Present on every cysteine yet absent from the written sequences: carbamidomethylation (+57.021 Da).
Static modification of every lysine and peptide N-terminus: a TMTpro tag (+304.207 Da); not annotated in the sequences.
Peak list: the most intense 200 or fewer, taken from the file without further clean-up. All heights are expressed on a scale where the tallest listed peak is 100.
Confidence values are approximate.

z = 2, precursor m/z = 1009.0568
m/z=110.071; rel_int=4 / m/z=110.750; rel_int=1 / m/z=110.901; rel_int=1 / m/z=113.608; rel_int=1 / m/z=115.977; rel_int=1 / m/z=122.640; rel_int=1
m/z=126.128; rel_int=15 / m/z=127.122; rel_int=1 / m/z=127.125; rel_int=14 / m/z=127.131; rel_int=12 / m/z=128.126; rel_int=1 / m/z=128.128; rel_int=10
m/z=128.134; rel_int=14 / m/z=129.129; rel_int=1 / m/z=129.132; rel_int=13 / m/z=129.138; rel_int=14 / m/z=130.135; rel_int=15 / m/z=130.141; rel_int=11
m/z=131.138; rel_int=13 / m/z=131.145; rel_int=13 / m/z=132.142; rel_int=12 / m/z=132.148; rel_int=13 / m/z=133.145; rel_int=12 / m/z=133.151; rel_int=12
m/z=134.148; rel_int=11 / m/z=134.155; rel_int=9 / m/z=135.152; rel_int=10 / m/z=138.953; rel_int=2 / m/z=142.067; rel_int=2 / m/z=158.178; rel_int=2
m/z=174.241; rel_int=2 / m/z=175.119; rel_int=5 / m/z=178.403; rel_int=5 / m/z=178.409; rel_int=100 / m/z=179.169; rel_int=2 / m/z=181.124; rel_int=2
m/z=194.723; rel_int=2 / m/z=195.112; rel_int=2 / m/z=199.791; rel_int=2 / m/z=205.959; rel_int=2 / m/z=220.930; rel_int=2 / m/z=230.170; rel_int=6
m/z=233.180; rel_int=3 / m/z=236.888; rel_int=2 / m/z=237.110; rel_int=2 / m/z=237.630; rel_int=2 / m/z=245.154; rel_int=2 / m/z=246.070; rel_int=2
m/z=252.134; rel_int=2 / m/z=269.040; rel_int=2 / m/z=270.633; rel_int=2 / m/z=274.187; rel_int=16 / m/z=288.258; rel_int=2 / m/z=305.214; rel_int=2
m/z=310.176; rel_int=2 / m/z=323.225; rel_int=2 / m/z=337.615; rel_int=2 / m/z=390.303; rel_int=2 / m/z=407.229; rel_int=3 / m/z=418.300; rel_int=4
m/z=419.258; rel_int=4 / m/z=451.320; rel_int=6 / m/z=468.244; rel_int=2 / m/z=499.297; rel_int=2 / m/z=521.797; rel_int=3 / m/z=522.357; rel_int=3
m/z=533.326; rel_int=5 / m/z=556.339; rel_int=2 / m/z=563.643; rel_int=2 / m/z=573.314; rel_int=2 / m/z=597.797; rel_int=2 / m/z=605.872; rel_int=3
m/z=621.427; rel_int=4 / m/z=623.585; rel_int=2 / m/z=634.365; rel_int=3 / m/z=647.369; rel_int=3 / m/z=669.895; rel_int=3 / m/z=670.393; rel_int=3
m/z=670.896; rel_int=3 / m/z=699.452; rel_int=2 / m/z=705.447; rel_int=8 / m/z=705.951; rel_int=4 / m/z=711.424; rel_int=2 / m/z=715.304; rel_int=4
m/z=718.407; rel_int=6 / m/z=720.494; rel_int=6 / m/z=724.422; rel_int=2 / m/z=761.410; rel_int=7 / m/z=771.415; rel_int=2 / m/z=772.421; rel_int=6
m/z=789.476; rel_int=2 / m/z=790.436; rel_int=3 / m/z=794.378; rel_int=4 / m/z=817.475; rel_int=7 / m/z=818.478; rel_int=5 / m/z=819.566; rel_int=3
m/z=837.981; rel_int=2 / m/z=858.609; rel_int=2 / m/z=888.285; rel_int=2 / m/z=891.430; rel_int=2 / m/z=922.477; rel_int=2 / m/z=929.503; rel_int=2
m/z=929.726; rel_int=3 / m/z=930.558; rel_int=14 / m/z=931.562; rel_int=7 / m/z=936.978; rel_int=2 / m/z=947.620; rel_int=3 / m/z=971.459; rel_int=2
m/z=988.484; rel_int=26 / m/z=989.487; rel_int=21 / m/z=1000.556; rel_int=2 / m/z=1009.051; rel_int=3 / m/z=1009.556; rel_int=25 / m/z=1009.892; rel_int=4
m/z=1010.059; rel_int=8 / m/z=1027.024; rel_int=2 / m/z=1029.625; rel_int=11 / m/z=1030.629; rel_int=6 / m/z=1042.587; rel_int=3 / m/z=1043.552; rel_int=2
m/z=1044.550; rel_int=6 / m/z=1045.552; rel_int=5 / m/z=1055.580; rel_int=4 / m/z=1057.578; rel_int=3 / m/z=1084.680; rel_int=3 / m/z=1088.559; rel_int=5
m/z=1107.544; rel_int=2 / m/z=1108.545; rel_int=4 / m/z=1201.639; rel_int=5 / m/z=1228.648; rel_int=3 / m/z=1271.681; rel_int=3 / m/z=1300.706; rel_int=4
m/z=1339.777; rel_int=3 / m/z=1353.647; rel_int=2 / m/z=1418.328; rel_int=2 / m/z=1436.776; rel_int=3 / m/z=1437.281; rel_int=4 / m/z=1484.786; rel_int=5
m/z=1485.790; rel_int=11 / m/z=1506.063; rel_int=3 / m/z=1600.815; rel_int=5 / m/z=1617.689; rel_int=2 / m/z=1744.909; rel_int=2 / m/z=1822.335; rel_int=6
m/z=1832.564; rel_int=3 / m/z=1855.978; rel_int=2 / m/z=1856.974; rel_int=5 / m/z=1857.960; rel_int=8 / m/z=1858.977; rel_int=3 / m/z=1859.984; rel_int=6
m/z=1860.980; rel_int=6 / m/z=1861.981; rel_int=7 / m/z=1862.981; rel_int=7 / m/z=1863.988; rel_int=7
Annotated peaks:
175.119,y1 +R
274.187,y2 +V
794.378,y7
891.430,y8 +P
988.484,y9 +P
1484.786,y14
418.300,b1 +I
533.326,b2 +D
718.407,b4 +GQ
817.475,b5 +V
930.558,b6 +L
1029.625,b7 +V
971.459,y9-NH3
390.303,a1
789.476,a5
1009.051,precursor(2+)
252.134,int(PPG)
305.214,intact tag
126.128,reporter
127.122,reporter
127.125,reporter
127.131,reporter
128.126,reporter
128.128,reporter
128.134,reporter
129.129,reporter
129.132,reporter
129.138,reporter
130.135,reporter
130.141,reporter
131.138,reporter
131.145,reporter
132.142,reporter
132.148,reporter
133.145,reporter
133.151,reporter
134.148,reporter
134.155,reporter
135.152,reporter
818.478,b5 13C
931.562,b6 13C
989.487,y9 13C
1030.629,b7 13C
Proposed sequence: IDGQVLVPPGYGQDVR
Assignment confidence: secure
Could also be: none found
Precursor error: +1.3 ppm; Matched intensity: 45%; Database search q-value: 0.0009; Taxon: Homo sapiens; Precursor neutral mass: 2016.099 Da; Order taken from the database: G3-Q4, G10-D14

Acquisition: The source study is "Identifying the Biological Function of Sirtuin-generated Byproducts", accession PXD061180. Source organism: Homo sapiens. Experimental condition: strain: HCT116; material: cell lysate; extract: soluble fraction after 48-58 °C heat gradient; multiplexed treatments: water control, O-acetyl-ADP-ribose, ADP-ribose, nicotinamide, NAD, AMP (1 mM each). The protease here was trypsin. Instrument and fragmentation method: Orbitrap Fusion Lumos, HCD.